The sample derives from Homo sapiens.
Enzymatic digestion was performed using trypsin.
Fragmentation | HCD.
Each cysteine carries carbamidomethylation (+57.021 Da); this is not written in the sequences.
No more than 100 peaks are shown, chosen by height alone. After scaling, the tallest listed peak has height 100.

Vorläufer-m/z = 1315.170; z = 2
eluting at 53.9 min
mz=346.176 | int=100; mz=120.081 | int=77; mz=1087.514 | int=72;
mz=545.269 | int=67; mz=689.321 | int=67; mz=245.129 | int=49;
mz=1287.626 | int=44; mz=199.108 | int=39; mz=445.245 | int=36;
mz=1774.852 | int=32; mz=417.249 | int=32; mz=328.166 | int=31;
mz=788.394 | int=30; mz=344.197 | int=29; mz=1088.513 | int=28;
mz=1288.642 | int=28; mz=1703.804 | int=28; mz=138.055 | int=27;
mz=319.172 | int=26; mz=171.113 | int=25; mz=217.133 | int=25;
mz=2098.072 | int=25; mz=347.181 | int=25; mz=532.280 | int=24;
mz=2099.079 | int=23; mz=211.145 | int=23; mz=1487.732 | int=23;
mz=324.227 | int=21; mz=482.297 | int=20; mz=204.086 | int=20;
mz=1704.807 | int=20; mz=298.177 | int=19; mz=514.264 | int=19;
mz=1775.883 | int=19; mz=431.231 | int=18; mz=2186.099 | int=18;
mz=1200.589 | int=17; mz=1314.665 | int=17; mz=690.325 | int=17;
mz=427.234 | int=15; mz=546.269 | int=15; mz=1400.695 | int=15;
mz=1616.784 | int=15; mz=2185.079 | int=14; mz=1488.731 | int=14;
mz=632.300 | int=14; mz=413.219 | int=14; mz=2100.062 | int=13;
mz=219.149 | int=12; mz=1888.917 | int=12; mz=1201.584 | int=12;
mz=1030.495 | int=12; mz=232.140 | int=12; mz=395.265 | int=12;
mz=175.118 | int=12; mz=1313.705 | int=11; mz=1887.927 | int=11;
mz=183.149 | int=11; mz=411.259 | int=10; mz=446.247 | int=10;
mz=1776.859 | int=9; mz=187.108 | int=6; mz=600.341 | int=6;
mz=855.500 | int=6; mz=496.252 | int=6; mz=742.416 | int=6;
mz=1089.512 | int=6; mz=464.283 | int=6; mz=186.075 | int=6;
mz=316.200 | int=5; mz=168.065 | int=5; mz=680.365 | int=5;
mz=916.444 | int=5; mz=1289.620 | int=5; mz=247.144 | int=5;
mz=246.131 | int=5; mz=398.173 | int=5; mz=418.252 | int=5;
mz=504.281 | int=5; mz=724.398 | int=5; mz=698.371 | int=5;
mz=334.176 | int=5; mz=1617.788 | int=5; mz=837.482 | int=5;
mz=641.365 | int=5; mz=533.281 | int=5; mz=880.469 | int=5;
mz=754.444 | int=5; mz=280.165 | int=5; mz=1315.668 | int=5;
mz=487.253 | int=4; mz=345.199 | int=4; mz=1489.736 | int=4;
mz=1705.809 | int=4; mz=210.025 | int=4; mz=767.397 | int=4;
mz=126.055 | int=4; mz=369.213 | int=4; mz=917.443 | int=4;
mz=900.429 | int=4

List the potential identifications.
#1 TPFVSPLLASQ[Deamidated]SLSIGNQVGSPESGR | highly likely

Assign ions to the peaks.
120.081 (immonium F), 171.113 (a2), 175.118 (y1), 183.149 (internal PL-CO), 187.108 (internal VS), 199.108 (b2), 211.145 (internal PL), 217.133 (internal PF-CO), 219.149 (internal FV-CO), 232.140 (y2), 245.129 (internal PF), 246.131 (internal PF isotope), 247.144 (internal FV), 280.165 (internal SPL-H2O), 298.177 (internal SPL), 319.172 (y3), 324.227 (internal PLL), 328.166 (b3-H2O), 334.176 (internal FVS), 344.197 (internal PFV), 345.199 (internal PFV isotope), 346.176 (b3), 347.181 (b3 isotope), 395.265 (internal PLLA), 411.259 (internal SPLL), 417.249 (a4), 418.252 (a4 isotope), 427.234 (b4-H2O), 431.231 (internal PFVS), 445.245 (b4), 446.247 (b4 isotope), 482.297 (internal PLLAS), 504.281 (a5), 514.264 (b5-H2O), 532.280 (b5), 533.281 (b5 isotope), 545.269 (y5), 546.269 (y5 isotope), 632.300 (y6), 641.365 (internal PFVSPL), 689.321 (y7), 690.325 (y7 isotope), 724.398 (b7-H2O), 742.416 (b7), 788.394 (y8), 837.482 (b8-H2O), 855.500 (b8), 916.444 (y9), 917.443 (y9 isotope), 1030.495 (y10), 1087.514 (y11), 1088.513 (y11 isotope), 1089.512 (y11 2nd isotope), 1200.589 (y12), 1201.584 (y12 isotope), 1287.626 (y13), 1400.695 (y14), 1487.732 (y15), 1488.731 (y15 isotope), 1489.736 (y15 2nd isotope), 1616.784 (y16), 1617.788 (y16 isotope), 1703.804 (y17), 1704.807 (y17 isotope), 1705.809 (y17 2nd isotope), 1774.852 (y18), 1887.927 (y19), 1888.917 (y19 isotope), 2098.072 (y21), 2099.079 (y21 isotope), 2185.079 (y22), 2186.099 (y22 isotope)